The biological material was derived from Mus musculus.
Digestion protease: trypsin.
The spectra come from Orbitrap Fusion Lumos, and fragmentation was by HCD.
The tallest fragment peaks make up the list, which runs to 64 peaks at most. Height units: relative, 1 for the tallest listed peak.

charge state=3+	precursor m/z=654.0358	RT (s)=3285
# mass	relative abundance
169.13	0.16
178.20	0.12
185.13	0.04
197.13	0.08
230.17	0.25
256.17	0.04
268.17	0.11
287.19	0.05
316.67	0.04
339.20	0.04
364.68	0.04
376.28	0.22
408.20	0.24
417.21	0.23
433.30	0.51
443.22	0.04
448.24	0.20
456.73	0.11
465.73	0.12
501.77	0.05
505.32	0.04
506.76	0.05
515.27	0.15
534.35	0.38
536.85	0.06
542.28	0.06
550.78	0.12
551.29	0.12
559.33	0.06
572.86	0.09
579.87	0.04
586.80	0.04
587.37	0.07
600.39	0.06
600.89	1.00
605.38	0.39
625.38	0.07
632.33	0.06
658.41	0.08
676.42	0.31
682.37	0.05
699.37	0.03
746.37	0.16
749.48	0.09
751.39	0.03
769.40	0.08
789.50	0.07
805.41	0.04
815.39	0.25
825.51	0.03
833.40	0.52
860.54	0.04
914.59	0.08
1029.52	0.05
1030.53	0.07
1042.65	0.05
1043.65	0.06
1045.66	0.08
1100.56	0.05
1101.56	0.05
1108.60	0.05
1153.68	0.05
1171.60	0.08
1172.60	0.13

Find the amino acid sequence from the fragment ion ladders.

A precursor at m/z 654.0358 with charge 3+ means a neutral mass of 1959.086 Da.

Beginning at water plus a proton (19.018), read the y ions from the C-terminus:
y1 376.28: +357.26 = K(+229.16)
y2 433.30: +57.02 = G
y3 534.35: +101.05 = T
y4 605.38: +71.03 = A
y5 676.42: +71.04 = A
y6 789.50: +113.08 = L/I
y7 860.54: +71.04 = A
From the end of the y ladder to the whole peptide (MH+): 1099.55 = a gap, left open

The b series goes from the N-terminus, and its starting value is a proton (1.007):
b2 448.24: +447.23 = perhaps A + M(+15.99), or M + S, after taking off the terminal +229.16 (order unknown)
b4 632.33: +184.09 = perhaps P + S (order unknown)
b5 746.37: +114.04 = N
b6 833.40: +87.03 = S
b8 1029.52: +196.12 = perhaps P + V (order unknown)
b9 1100.56: +71.04 = A
b10 1171.60: +71.04 = A

That gives [gap 447.23][gap 184.09]NS[gap 196.12]AALAATGK[+229.1629]; these steps do not settle the rest. L is written for L/I.

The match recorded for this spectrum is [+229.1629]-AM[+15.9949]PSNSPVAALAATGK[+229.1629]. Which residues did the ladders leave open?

447.23 Da is [+229.1629]-AM[+15.9949], whose residues add up to 447.235.
184.09 Da is PS, whose residues add up to 184.085.
196.12 Da is PV, whose residues add up to 196.121.
Whole peptide: calculated 1959.086 Da, measured 1959.086.

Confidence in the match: very high
Ions assigned: 169.13 is internal-PV-CO, 185.13 is internal-AL, 197.13 is internal-PV, 230.17 is tag ion, 256.17 is internal-AAL, 268.17 is internal-PVA, 339.20 is internal-PVAA, 376.28 is y(1), 433.30 is y(2), 448.24 is b(2), 534.35 is y(3), 587.37 is y(4)-H2O, 605.38 is y(4), 632.33 is b(4), 658.41 is y(5)-H2O, 676.42 is y(5), 682.37 is b(5)-CH4SO, 746.37 is b(5), 769.40 is b(6)-CH4SO, 789.50 is y(6), 805.41 is a(6), 815.39 is b(6)-H2O, 833.40 is b(6), 860.54 is y(7), 1029.52 is b(8), 1100.56 is b(9), 1101.56 is b(9) iso1, 1171.60 is b(10)